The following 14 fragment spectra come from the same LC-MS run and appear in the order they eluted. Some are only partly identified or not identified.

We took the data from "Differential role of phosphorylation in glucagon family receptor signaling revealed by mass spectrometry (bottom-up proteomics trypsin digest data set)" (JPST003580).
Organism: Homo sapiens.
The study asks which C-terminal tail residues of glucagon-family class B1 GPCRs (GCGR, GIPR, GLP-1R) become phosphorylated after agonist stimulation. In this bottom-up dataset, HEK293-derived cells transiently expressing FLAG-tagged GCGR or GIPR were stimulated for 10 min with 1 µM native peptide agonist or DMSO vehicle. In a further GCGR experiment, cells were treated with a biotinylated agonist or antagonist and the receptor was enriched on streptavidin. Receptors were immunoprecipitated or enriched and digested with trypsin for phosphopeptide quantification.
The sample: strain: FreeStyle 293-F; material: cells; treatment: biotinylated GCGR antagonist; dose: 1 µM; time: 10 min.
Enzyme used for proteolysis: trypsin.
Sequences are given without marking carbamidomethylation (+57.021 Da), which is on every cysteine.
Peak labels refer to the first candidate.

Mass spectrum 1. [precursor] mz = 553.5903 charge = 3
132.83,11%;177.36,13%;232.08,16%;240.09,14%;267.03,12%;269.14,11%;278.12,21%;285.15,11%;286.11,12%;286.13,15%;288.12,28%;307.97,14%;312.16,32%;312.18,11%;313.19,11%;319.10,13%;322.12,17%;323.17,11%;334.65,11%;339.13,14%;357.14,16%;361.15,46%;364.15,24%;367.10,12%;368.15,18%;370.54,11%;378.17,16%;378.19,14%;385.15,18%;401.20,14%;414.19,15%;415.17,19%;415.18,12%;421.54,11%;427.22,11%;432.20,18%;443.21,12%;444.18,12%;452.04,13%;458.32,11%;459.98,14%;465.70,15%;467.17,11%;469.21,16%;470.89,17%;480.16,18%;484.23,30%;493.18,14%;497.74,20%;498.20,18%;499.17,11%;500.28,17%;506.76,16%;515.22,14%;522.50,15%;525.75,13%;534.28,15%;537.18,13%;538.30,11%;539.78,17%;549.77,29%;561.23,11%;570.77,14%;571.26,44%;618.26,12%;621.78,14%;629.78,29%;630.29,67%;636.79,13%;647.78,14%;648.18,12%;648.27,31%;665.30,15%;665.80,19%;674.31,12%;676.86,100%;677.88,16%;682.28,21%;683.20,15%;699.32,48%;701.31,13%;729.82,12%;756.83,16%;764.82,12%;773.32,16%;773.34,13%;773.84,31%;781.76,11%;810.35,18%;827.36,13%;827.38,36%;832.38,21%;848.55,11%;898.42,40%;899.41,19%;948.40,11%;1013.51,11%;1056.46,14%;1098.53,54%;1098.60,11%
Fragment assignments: 312.18: y2+ | 484.23: y4+ | 571.26: y5+ | 286.13: y5++ | 699.32: y6+ | 827.38: y7+ | 414.19: y7++ | 898.42: y8+ | 1098.53: y10+ | 549.77: y10++ | 629.78: y11++ | 665.30: y12++ | 729.82: y13++ | 773.34: y14++ | 401.20: b4+ | 561.23: b5+ | 648.27: b6+ | 832.38: b8+ | 682.28: y6-NH3+ | 810.35: y7-NH3+ | 497.74: y9-NH3++ | 764.82: y14-NH3++ | 312.16: b3-H2O+ | 288.12: SEA internal | 361.15: CSL internal | 665.80: y12++ iso1
Putative peptide: ISEACSLAQQSGDHR (confident)
Intensity explained: 36%
Precursor neutral mass: 1657.749 Da

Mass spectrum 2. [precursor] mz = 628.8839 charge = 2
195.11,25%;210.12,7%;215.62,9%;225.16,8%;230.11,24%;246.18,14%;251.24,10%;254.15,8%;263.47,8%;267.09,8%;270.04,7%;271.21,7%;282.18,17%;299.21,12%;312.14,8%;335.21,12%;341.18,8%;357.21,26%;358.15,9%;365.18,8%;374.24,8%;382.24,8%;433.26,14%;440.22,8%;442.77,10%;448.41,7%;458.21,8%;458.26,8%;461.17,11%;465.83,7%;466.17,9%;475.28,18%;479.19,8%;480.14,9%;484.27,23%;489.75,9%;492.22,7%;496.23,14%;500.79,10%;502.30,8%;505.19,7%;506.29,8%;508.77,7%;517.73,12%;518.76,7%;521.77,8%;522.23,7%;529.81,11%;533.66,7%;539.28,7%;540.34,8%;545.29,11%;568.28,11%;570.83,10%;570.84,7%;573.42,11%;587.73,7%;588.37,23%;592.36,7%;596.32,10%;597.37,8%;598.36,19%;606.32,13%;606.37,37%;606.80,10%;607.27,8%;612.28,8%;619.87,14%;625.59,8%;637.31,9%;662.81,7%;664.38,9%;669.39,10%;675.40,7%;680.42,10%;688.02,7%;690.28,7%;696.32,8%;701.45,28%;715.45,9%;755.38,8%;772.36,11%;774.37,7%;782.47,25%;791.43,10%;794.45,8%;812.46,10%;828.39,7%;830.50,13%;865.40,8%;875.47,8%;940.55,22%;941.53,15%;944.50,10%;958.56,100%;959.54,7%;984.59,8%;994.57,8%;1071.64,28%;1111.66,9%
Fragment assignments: 475.28: y4+ | 588.37: y5+ | 958.56: y9+ | 299.21: b3+ | 598.36: b6+ | 669.39: b7+ | 782.47: b8+ | 458.26: y4-NH3+ | 940.55: y9-H2O+ | 941.53: y9-NH3+ | 506.29: y10-H2O++ | 570.83: y11-NH3++ | 282.18: b3-NH3+ | 271.21: a3+ | 619.87: p-H2O++
Putative peptide: VKALEGALKEAK (probable)
Intensity explained: 26%
Precursor neutral mass: 1255.753 Da

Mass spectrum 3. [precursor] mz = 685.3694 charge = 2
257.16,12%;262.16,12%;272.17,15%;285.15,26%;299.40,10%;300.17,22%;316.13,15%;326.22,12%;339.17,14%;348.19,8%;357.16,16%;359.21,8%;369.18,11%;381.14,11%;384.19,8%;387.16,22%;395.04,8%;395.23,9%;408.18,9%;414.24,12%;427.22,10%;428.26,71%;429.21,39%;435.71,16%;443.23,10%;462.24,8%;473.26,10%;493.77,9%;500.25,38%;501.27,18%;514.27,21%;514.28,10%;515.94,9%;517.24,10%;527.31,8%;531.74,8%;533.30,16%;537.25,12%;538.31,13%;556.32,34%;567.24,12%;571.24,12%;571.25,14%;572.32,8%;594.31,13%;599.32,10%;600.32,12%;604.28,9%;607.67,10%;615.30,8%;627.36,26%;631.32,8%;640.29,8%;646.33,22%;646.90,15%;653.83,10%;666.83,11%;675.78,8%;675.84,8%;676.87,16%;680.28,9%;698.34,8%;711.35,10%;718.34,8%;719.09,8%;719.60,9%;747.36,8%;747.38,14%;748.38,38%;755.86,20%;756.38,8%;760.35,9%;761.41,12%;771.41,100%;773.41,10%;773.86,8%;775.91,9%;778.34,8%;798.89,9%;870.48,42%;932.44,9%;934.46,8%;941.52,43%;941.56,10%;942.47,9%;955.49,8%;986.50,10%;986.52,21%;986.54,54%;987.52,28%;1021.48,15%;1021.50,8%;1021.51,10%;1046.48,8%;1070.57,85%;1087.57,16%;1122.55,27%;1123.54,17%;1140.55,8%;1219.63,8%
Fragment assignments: 428.26: y4+ | 556.32: y5+ | 627.36: y6+ | 771.41: y8+ | 870.48: y9+ | 941.52: y10+ | 1070.57: y11+ | 300.17: b2+ | 429.21: b3+ | 500.25: b4+ | 599.32: b5+ | 942.47: b9+ | 1021.51: b10-H2O+ | 387.16: WEA internal
Putative peptide: LWEAVSGAQPVGR (confident)
Intensity explained: 34%
Precursor neutral mass: 1368.724 Da

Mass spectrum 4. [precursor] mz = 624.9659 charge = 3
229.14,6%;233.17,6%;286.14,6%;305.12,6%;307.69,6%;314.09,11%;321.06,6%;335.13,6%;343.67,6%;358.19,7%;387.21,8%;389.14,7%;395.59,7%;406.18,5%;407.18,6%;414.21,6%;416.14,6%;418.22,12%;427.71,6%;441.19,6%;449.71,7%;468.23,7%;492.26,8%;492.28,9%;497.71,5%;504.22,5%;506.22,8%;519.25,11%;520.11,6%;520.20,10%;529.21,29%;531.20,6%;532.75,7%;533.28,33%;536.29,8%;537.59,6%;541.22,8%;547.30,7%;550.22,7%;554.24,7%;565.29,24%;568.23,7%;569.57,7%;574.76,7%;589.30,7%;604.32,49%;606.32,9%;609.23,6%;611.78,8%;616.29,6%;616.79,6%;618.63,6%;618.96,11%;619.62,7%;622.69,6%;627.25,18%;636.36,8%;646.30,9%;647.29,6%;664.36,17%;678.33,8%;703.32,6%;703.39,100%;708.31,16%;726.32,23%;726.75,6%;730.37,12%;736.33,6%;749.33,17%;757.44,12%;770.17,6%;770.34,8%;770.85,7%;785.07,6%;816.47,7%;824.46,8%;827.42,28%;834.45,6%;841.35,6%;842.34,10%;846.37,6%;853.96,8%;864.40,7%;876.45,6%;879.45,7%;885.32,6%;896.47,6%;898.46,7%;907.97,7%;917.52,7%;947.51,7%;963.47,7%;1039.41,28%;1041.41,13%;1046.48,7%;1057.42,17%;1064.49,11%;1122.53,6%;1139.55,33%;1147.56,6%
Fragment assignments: 533.28: y4+ | 604.32: y5+ | 703.39: y6+ | 816.47: y7+ | 917.52: y8+ | 1147.56: y10+ | 627.25: b6+ | 726.32: b7+ | 841.35: b8+ | 1057.42: b10+ | 529.21: b10++ | 565.29: y10-H2O++ | 609.23: b6-H2O+ | 305.12: b6-H2O++ | 708.31: b7-H2O+ | 1039.41: b10-H2O+ | 520.20: b10-H2O++ | 618.96: p-H2O+++
Putative peptide: HSNSNSVDDTIVALNMR (confident)
Intensity explained: 38%
Precursor neutral mass: 1871.876 Da

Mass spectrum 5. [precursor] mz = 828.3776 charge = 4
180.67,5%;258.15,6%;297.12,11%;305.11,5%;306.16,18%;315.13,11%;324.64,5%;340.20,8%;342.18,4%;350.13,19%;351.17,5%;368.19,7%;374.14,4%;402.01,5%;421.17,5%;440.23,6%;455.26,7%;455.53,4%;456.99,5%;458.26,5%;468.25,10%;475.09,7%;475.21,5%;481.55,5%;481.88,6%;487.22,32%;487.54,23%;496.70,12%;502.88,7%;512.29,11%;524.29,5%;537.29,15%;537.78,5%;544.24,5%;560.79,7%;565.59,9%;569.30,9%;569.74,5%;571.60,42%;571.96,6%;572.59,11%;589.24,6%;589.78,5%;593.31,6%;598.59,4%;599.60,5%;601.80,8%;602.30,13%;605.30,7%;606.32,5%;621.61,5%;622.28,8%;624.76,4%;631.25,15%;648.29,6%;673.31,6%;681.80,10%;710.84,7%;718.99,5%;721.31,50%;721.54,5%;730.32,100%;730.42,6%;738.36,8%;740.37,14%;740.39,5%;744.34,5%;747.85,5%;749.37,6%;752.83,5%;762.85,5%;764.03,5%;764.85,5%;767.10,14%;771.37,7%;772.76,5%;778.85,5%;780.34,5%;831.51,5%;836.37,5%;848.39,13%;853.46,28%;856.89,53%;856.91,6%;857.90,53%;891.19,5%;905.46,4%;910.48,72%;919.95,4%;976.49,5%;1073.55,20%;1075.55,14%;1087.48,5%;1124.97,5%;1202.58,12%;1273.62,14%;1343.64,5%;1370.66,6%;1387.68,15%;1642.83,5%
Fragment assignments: 342.18: b3+ | 455.26: b4+ | 512.29: b5+ | 569.30: b6+ | 740.37: b9+ | 853.46: b10+ | 910.48: b11+ | 1073.55: b12+ | 1202.58: b13+ | 1273.62: b14+ | 1387.68: b15+ | 1370.66: b15-NH3+
Putative peptide: FPPLGGGGGIGYEANPGVPPATMSGSM(ox)MGSDMVR (unlikely); else FPPLGGGGGIGYEANPGVPPATMSGSMM(ox)GSDMVR (unlikely); else FPPLGGGGGIGYEANPGVPPATM(ox)SGSMMGSDMVR (unlikely); else FPPLGGGGGIGYEANPGVPPATMSGSMMGSDM(ox)VR (unlikely)
The fragments leave the site open.
Precursor neutral mass: 3309.481 Da

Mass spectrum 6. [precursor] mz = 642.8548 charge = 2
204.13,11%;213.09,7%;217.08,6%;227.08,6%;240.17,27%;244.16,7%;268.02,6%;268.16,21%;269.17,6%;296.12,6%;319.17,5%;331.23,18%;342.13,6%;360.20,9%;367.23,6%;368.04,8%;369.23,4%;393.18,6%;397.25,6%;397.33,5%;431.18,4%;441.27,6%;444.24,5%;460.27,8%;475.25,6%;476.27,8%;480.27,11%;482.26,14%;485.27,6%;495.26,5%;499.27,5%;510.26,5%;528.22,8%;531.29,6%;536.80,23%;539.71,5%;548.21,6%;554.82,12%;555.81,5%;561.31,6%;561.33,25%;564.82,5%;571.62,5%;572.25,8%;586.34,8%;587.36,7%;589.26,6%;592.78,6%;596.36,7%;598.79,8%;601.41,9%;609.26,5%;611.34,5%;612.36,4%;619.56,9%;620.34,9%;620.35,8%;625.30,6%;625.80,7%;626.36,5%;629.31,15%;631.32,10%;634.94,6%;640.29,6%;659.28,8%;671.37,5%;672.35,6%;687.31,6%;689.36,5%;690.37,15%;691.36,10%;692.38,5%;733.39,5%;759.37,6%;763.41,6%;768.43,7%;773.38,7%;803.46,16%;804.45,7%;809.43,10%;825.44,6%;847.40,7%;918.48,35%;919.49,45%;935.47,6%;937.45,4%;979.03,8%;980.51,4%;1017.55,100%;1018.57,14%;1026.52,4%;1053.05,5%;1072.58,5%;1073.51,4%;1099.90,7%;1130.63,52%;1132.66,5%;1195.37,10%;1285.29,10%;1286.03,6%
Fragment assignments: none made
Putative peptide: no peptide assigned
Precursor neutral mass: 1283.695 Da

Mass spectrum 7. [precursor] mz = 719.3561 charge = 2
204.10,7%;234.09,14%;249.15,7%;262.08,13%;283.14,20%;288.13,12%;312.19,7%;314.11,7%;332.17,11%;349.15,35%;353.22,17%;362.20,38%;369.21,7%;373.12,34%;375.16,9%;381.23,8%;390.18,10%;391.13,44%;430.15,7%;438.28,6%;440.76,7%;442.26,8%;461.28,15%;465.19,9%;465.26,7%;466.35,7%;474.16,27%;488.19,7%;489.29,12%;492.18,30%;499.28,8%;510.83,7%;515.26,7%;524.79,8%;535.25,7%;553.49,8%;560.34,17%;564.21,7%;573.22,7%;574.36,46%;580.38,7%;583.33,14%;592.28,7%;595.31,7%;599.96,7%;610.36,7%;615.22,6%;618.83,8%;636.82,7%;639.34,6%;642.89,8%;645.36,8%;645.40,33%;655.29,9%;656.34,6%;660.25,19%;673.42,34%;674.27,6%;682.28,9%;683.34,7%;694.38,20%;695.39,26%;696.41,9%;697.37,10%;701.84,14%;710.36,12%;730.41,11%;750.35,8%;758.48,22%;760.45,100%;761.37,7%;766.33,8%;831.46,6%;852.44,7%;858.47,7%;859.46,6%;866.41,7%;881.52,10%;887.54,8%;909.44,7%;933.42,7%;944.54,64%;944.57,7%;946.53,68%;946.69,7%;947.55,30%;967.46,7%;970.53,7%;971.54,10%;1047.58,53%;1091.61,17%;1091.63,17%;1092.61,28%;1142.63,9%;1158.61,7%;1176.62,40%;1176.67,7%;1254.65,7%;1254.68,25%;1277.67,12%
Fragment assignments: 560.34: y5+ | 673.42: y6+ | 760.45: y7+ | 946.53: y8+ | 1047.58: y9+ | 1176.62: y10+ | 1277.67: y11+ | 639.34: y11++ | 262.08: b2+ | 391.13: b3+ | 492.18: b4+ | 465.26: y8-NH3++ | 1158.61: y10-H2O+ | 373.12: b3-H2O+ | 474.16: b4-H2O+ | 660.25: b5-H2O+ | 234.09: a2+ | 710.36: p-H2O++ | 375.16: TWS internal
Putative peptide: CTETWSLNSLVK (confident)
Intensity explained: 36%
Precursor neutral mass: 1436.698 Da

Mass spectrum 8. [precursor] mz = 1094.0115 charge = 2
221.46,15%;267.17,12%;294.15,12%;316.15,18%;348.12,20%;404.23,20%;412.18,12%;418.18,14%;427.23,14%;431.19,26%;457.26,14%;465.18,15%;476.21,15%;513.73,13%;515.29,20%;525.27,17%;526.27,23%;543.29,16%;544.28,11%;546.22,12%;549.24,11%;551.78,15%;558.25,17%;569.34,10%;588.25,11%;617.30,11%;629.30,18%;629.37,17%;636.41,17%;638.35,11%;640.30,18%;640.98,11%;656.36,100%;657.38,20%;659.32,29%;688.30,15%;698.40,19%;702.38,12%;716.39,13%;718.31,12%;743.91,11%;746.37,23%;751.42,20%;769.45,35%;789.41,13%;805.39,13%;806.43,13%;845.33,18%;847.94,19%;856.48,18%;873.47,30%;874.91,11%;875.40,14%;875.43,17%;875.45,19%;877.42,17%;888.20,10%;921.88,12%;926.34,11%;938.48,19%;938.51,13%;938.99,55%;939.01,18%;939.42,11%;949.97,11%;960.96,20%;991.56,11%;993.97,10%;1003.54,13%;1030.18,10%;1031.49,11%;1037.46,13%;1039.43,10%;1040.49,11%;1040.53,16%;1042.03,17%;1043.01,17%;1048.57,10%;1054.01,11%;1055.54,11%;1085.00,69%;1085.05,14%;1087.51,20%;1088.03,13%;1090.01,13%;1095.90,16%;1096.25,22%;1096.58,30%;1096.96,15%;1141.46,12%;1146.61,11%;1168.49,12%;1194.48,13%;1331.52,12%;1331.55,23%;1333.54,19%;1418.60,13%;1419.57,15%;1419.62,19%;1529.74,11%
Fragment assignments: 294.15: y2+ | 558.25: y4+ | 1168.49: y10+ | 1331.55: y11+ | 1418.60: y12+ | 993.97: y18++ | 1037.46: y19++ | 316.15: b3+ | 656.36: b7+ | 769.45: b8+ | 856.48: b9+ | 412.18: b5-H2O+ | 525.27: b6-H2O+ | 638.35: b7-H2O+ | 751.42: b8-H2O+ | 1085.00: p-H2O++
Putative peptide: LSDGGLLLSYDGSSYTTYM(ox)K (probable)
Intensity explained: 23%
Precursor neutral mass: 2186.008 Da

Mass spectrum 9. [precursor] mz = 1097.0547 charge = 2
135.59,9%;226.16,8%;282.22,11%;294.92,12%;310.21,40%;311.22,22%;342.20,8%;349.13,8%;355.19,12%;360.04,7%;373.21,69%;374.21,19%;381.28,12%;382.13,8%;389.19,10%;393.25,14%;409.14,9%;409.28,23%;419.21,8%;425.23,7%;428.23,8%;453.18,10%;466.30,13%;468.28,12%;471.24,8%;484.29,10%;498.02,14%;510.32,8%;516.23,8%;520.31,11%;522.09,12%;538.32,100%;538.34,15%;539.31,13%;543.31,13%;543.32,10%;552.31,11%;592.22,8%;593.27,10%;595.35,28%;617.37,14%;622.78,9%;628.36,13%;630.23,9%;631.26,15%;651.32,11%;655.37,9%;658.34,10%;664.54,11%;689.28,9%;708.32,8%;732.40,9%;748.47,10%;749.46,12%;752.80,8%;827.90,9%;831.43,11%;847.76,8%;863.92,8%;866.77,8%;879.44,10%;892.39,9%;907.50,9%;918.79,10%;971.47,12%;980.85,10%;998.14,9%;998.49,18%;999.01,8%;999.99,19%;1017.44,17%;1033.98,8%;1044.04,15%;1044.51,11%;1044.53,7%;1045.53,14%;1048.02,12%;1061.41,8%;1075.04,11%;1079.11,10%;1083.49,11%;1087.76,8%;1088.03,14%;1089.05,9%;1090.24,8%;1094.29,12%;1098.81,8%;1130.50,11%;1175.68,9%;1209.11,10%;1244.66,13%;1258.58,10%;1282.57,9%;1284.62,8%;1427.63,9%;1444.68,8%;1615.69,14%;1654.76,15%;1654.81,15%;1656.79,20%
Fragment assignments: none made
Putative peptide: unassigned
Precursor neutral mass: 2192.095 Da

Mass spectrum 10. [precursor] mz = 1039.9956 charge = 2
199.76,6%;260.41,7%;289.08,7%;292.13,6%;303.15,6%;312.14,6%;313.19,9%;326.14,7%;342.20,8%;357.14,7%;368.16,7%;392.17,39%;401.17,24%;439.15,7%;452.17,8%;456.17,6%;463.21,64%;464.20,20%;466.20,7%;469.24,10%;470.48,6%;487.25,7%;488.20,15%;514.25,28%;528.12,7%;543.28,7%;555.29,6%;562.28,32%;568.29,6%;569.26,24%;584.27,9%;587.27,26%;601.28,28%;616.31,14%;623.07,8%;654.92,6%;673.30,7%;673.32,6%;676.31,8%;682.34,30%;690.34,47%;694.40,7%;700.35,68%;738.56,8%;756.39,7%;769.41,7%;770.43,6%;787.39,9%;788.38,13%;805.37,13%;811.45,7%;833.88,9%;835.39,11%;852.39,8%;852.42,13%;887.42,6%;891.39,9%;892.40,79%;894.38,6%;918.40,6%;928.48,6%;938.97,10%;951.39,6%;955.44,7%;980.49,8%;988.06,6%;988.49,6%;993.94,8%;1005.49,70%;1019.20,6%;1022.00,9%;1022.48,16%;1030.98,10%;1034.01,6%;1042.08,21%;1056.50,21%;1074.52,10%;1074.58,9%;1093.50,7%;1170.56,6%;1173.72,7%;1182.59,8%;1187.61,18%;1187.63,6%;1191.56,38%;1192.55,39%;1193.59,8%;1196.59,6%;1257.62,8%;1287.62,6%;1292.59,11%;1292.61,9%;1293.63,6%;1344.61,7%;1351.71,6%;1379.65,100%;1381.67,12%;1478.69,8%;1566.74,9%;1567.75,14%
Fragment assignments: 392.17: y3+ | 463.21: y4+ | 562.28: y5+ | 690.34: y7+ | 805.37: y8+ | 892.40: y9+ | 1005.49: y10+ | 1191.56: y11+ | 1292.61: y12+ | 1379.65: y13+ | 1478.69: y14+ | 401.17: b4+ | 514.25: b5+ | 601.28: b6+ | 700.35: b7+ | 787.39: b8+ | 1074.52: b10+ | 1187.61: b11+ | 673.30: y7-NH3+ | 587.27: y11-H2O++ | 682.34: b7-H2O+ | 1056.50: b10-H2O+ | 1030.98: p-H2O++
Putative peptide: IGDDLSVSTWLSDGAVAGCR (confident)
Intensity explained: 54%
Precursor neutral mass: 2077.977 Da

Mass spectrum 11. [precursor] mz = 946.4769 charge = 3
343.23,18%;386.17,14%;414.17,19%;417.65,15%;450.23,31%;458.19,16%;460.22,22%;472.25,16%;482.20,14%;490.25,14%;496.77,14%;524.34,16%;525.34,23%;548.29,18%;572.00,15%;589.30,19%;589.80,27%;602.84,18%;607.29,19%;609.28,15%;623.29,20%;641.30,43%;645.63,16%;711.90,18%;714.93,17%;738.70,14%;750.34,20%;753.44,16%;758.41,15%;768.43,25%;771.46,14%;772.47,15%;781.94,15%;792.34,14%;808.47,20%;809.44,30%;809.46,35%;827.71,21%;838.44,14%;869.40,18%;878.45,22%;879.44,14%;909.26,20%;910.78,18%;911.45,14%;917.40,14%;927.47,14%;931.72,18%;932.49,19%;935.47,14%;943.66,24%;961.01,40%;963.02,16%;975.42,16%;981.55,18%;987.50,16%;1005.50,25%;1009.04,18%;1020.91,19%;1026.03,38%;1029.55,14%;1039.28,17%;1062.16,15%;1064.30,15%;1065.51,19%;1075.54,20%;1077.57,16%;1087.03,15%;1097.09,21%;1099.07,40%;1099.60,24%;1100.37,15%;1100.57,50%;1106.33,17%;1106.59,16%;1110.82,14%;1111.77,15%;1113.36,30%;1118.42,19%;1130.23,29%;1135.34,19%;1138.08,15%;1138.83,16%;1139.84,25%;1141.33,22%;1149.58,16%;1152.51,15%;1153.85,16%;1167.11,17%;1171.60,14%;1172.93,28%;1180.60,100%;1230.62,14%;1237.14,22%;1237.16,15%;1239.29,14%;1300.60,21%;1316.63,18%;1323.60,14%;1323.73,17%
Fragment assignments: 524.34: y4+ | 711.90: y12++ | 768.43: y13++ | 932.49: y16++ | 961.01: y17++ | 1099.07: y19++ | 1180.60: y20++ | 1237.14: y21++ | 927.47: y24+++ | 641.30: b6+ | 917.40: b8+ | 1077.57: y9-NH3+ | 1171.60: y20-H2O++ | 460.22: b5-H2O+ | 623.29: b6-H2O+ | 386.17: GDVN internal
Putative peptide: GYGSIYFEGDVNLTNLNLDDIVHIR (probable)
Intensity explained: 22%
Precursor neutral mass: 2836.409 Da

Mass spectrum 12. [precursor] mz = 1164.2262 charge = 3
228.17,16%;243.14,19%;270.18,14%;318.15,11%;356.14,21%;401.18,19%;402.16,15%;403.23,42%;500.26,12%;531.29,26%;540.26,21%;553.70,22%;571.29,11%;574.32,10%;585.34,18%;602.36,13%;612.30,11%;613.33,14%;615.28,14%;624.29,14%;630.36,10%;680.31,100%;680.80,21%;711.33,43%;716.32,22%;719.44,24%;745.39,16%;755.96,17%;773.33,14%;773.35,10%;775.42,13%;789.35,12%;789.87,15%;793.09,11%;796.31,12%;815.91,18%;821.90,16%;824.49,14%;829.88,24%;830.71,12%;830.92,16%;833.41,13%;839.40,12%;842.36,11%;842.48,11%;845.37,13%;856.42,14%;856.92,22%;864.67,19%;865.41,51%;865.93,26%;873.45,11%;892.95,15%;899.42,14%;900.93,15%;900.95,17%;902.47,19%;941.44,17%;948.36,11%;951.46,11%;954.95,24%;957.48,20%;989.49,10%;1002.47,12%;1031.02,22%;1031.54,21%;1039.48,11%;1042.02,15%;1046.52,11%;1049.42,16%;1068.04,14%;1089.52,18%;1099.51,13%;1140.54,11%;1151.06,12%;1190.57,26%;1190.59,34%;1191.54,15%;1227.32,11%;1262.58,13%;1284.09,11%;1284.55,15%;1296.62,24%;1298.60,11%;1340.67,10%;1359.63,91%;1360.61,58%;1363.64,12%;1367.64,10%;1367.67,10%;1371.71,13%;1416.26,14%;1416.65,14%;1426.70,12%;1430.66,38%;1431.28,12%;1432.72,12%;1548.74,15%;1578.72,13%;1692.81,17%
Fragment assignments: 624.29: y5+ | 711.33: y6+ | 842.36: y7+ | 941.44: y8+ | 1099.51: y10+ | 1262.58: y11+ | 1359.63: y12+ | 680.31: y12++ | 1430.66: y13+ | 1151.06: y21++ | 531.29: b5+ | 630.36: b6+ | 745.39: b7+ | 873.45: b9+ | 1089.52: b11+ | 1190.57: b12+ | 1416.65: b14+ | 613.33: b6-NH3+ | 856.42: b9-NH3+ | 318.15: PYG internal | 356.14: PEE internal
Putative peptide: IFVGNVDGADTTPEELAALFAPYGTVMSCAVM(ox)K (probable)
Intensity explained: 29%
Precursor neutral mass: 3489.657 Da

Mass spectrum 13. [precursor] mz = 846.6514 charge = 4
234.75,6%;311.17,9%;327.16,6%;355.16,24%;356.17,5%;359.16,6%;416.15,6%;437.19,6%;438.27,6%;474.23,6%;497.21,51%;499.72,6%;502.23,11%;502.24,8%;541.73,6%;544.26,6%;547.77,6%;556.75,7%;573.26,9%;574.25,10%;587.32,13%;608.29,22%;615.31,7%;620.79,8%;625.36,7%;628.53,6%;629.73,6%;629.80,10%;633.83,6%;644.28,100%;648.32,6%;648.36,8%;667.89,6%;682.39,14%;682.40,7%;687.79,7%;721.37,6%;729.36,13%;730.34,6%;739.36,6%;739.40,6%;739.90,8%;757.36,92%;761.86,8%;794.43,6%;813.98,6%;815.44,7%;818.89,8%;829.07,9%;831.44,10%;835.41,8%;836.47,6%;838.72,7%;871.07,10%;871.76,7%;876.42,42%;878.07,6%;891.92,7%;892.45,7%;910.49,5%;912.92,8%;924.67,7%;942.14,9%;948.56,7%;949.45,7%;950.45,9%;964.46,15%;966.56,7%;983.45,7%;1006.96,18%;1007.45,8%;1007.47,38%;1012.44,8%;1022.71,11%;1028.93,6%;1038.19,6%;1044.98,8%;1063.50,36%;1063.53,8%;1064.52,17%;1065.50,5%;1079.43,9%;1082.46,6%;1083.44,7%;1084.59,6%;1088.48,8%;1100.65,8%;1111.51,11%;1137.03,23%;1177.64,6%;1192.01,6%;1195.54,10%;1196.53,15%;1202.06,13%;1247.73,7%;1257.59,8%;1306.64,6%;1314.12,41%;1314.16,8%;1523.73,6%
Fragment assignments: 1082.46: y8+ | 541.73: y8++ | 1195.54: y9+ | 761.86: y12++ | 891.92: y14++ | 949.45: y15++ | 1006.96: y16++ | 1063.50: y17++ | 1137.03: y18++ | 1314.12: y21++ | 876.42: y21+++ | 497.21: b5+ | 644.28: b6+ | 757.36: b7+ | 983.45: b9+ | 1111.51: b10+ | 629.80: b11++ | 739.36: b7-H2O+ | 620.79: b11-H2O++ | 729.36: a7+ | 355.16: PEQ internal | 502.23: PEQF internal | 615.31: PEQFL internal | 730.34: PEQFLD internal
Putative peptide: HGSTNFIPEQFLDDFIDLVIWGHEHECK (probable)
Intensity explained: 47%
Precursor neutral mass: 3382.576 Da

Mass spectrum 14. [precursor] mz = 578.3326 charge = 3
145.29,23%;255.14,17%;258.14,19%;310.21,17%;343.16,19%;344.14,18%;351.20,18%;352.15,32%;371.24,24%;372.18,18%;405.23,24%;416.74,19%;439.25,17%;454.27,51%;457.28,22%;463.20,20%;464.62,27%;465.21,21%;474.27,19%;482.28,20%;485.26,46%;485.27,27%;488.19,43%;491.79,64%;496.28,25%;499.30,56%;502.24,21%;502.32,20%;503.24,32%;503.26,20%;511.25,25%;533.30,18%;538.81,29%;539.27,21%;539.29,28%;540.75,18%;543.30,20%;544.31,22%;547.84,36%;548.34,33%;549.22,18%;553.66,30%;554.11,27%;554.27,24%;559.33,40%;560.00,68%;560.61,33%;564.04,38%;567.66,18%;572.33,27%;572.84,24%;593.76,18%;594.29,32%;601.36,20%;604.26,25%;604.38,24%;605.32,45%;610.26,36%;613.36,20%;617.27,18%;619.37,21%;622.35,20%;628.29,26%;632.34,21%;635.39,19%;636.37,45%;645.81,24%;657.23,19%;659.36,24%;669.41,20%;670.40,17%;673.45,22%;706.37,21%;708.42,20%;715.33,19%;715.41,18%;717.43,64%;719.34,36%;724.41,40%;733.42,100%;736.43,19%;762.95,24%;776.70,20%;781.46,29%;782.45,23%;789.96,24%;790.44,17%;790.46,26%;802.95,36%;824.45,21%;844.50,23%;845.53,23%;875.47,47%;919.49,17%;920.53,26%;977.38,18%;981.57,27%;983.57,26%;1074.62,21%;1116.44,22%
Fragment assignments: 502.32: y4+ | 844.50: y7+ | 981.57: y8+ | 547.84: y9++ | 604.38: y10++ | 733.42: y12++ | 789.96: y13++ | 559.33: y14+++ | 258.14: y2-H2O+ | 371.24: y3-H2O+ | 613.36: y5-NH3+ | 482.28: y8-H2O++ | 724.41: y12-H2O++ | 781.46: y13-NH3++ | 543.30: b10-H2O++ | 572.33: p-H2O+++ | 790.46: y13++ iso1
Putative peptide: GPLEELLHTLQLLEK (confident)
Intensity explained: 19%
Precursor neutral mass: 1731.976 Da